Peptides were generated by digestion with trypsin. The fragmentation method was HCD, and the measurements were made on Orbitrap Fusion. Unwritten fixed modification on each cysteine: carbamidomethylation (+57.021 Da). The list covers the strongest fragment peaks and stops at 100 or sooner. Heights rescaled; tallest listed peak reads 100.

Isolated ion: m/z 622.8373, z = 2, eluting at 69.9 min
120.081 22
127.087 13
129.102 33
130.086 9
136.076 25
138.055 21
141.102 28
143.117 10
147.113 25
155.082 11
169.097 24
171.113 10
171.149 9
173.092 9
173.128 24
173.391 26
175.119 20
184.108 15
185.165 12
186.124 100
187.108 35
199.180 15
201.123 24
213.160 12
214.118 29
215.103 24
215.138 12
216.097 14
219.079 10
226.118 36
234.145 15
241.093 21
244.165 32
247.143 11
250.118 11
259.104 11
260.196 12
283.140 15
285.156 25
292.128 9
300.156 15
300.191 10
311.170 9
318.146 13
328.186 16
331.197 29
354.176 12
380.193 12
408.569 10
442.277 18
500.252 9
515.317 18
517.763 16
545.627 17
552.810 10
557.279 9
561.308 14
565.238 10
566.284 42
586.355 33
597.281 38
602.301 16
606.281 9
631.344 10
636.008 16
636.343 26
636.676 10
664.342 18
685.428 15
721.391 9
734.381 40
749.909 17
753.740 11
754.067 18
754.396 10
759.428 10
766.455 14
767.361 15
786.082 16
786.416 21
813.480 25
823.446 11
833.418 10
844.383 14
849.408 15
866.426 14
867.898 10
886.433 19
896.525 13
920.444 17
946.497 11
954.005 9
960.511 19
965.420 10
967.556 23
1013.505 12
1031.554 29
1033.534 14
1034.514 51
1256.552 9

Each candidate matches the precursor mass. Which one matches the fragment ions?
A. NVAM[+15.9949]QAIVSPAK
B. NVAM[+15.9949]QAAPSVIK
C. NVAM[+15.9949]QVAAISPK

Pick C, NVAM[+15.9949]QVAAISPK.

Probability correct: 99%
Fragment ions:
ion	m/z
y1 +K	147.113
y2 +P	244.165
y3 +S	331.197
y5 +AI	515.317
y6 +A	586.355
y7 +V	685.428
y8 +Q	813.480
y9 +M[+15.9949]	960.511
y10 +A	1031.554
b2 +NV	214.118
b3 +A	285.156
y1-H2O	129.102
y1-NH3	130.086
y10-CH4SO	967.556
a2	186.124
internal VAM[+15.9949]	318.146